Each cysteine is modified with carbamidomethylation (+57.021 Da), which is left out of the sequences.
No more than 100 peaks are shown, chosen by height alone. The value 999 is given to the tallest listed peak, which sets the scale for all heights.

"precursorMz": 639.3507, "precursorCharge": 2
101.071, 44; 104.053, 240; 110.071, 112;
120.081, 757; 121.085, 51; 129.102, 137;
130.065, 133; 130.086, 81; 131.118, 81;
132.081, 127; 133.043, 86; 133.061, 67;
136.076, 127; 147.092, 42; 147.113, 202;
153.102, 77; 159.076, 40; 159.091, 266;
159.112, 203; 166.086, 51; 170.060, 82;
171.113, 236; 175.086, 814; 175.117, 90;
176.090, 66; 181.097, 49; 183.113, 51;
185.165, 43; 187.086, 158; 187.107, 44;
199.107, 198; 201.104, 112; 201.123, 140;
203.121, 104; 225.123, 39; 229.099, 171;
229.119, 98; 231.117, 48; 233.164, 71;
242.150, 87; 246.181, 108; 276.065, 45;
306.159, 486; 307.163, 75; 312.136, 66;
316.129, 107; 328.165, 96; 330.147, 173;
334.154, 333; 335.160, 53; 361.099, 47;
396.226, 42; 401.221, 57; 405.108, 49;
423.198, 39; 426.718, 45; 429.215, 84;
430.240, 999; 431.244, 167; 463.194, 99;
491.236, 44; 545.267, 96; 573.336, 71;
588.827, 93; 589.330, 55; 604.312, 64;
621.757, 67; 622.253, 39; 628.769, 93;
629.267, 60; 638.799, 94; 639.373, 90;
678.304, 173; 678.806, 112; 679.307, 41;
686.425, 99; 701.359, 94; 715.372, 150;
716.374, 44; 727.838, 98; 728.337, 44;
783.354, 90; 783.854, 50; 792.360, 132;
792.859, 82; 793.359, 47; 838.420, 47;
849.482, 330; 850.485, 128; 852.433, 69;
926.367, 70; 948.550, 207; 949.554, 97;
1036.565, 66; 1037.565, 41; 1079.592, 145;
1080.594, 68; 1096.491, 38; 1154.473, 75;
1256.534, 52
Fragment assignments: 104.053 -> imm M; 129.102 -> y1-H2O; 130.086 -> y1-NH3; 136.076 -> imm Y; 147.113 -> y1; 171.113 -> a2; 181.097 -> b2-H2O; 199.107 -> b2; 246.181 -> y2; 312.136 -> b3-H2O; 330.147 -> b3; 401.221 -> a4; 429.215 -> b4; 573.336 -> y5; 588.827 -> y10++; 589.330 -> y10++ isotope; 604.312 -> internal PMVYL; 686.425 -> y6; 849.482 -> y7; 850.485 -> y7 isotope; 948.550 -> y8; 949.554 -> y8 isotope; 1079.592 -> y9; 1080.594 -> y9 isotope
Interpretation: TPMVYLNNVVK
Reliability: 99%
Formula: C58H96N14O16S
Matched intensity: 25%
Bonds covered: 8 of 10
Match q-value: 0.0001
Protein's organism: Arabidopsis thaliana
Neutral mass: 1276.687 Da
Order not fixed by the main ion series: N7-V9
Apparently also in the isolation window: FWEVVCDEHGIDPTGR, charge 3, m/z 639.62; its peaks: 175.117 -> y1; 334.154 -> b2; 430.240 -> y4; 463.194 -> b3; 545.267 -> y5; 715.372 -> y7; 852.433 -> y8; 1256.534 -> y11

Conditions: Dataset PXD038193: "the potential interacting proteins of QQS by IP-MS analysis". Biological source: Arabidopsis thaliana. Proteolysis was carried out with trypsin. Setup: LTQ, HCD.